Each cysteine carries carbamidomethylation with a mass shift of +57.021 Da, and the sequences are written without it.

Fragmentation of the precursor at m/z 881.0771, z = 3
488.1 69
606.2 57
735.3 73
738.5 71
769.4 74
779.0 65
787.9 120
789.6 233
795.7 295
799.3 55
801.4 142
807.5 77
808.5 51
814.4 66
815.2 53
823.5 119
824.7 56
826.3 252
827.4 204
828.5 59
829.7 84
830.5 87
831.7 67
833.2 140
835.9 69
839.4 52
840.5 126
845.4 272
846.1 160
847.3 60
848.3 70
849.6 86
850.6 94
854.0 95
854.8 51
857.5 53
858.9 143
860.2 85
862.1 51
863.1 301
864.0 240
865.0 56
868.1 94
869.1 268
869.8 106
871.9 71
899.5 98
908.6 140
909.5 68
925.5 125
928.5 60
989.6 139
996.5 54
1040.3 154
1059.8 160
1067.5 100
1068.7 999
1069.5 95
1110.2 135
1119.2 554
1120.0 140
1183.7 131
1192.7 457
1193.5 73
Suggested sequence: SGIFTGTCGTALDHGVAAVGYGTEN(+0.98)GK [highly likely, 90%]
PTMs: deamidation on N25; Calculated mass: 2640.2126 Da; Matched intensity: 43%
Annotation: y22²⁺ (1068.7), y23²⁺ (1119.2), y24²⁺ (1192.7), y8 (826.3), y21²⁺ (1040.3), b18²⁺ (858.9), b19²⁺ (908.6), y25³⁺ (833.2), y20²⁺ (989.6), y9 (925.5), b16²⁺ (787.9), b17²⁺ (823.5), y11 (1067.5), b19-H2O²⁺ (899.5), y17²⁺ (830.5), y7 (769.4), y6 (606.2), y10 (996.5)

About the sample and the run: Proteolysis: trypsin. How were the ions fragmented? By CID. Fragment m/z values are accurate only to about 0.5.